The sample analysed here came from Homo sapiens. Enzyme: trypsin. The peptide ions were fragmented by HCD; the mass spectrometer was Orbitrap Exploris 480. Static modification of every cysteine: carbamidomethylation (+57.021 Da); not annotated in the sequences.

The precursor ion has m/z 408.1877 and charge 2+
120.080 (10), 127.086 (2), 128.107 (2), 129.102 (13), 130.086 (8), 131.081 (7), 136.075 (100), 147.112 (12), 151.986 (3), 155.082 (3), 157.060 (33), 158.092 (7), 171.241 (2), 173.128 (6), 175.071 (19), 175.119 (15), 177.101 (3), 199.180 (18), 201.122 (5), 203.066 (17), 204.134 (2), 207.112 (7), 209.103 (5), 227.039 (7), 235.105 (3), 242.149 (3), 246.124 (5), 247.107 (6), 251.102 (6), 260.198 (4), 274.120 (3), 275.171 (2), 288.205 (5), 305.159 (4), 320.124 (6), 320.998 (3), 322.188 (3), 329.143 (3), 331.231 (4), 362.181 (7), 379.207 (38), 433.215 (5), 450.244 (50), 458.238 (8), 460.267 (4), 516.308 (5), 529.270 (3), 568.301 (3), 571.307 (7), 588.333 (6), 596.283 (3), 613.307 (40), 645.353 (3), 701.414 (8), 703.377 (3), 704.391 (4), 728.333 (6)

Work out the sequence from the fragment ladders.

Since the precursor at m/z 408.1877 has charge 2+, its neutral mass is 814.361 Da.

y series | from C-terminus | start H2O + H+ (19.018):
y1 175.119: +156.101 = R
y2 322.188: +147.069 = F
y3 379.207: +57.019 = G
y4 450.244: +71.037 = A
y5 613.307: +163.063 = Y
y6 728.333: +115.026 = D
From the last y ion up to MH+: 87.04 = S

Record: peptide SDYAGFR, matched; mass 814.361 Da, calculated.

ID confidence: very strong
Peak labels:
* 120.080 = Imm-F
* 136.075 = Imm-Y
* 158.092 = y1-NH3
* 175.071 = a2
* 175.119 = y1
* 203.066 = b2
* 207.112 = int YA-CO
* 235.105 = int YA
* 305.159 = y2-NH3
* 322.188 = y2
* 362.181 = y3-NH3
* 379.207 = y3
* 433.215 = y4-NH3
* 450.244 = y4
* 596.283 = y5-NH3
* 613.307 = y5
* 728.333 = y6